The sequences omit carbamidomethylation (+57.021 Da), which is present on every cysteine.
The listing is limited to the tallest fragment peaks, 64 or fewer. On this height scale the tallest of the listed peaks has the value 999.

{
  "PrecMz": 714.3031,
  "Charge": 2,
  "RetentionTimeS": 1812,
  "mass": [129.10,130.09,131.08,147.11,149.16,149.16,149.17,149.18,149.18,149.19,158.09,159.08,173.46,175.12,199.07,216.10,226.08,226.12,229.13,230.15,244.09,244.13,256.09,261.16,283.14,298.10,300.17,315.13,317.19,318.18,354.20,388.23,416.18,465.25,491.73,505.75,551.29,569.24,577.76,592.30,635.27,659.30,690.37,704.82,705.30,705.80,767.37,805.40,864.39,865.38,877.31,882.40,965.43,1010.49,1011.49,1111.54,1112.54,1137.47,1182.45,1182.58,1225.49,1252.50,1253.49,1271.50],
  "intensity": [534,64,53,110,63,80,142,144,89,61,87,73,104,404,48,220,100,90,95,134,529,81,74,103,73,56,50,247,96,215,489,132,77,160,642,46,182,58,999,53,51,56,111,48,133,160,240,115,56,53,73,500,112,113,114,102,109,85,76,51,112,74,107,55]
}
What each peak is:
| m/z | ion |
|---|---|
| 131.08 | a2 |
| 158.09 | y1-NH3 |
| 159.08 | b2 |
| 175.12 | y1 |
| 229.13 | y2-NH3 |
| 256.09 | b3-H2O |
| 300.17 | y3-NH3 |
| 317.19 | y3 |
| 354.20 | y6(2+) |
| 388.23 | y4 |
| 491.73 | y8(2+) |
| 551.29 | y5 |
| 569.24 | y10-NH3(2+) |
| 577.76 | y10(2+) |
| 635.27 | y11(2+) |
| 690.37 | y6-NH3 |
| 705.30 | precursor-H2O(2+) |
| 705.80 | precursor-NH3(2+) |
| 805.40 | y7-NH3 |
| 877.31 | b8 |
| 965.43 | y8-NH3 |
| 1137.47 | y10-NH3 |
| 1182.45 | b11 |
| 1225.49 | a12 |
| 1252.50 | y11-NH3 |
| 1253.49 | b12 |
Rank 1: ASDGDCDRYAAAR
Match confidence: near certain, 99%
Mods: only the fixed ones
Precursor error: +1.5 ppm
Explained intensity: 48%
Cleavages seen: 9 of 12
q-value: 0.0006
Protein's organism: Fusobacterium nucleatum
Measured neutral mass: 1426.592 Da
Order taken from the database: A1-S2, G4-D5, C6-D7

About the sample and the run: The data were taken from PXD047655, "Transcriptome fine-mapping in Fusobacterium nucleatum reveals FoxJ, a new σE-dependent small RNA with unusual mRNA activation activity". Taxon: Fusobacterium nucleatum subsp. nucleatum ATCC 23726. Conditions of this sample: strain: ATCC 23726; material: cells; genome: NZ_CP028109.1. Digestion enzyme: trypsin. The spectra come from Orbitrap Fusion, and fragmentation was by HCD.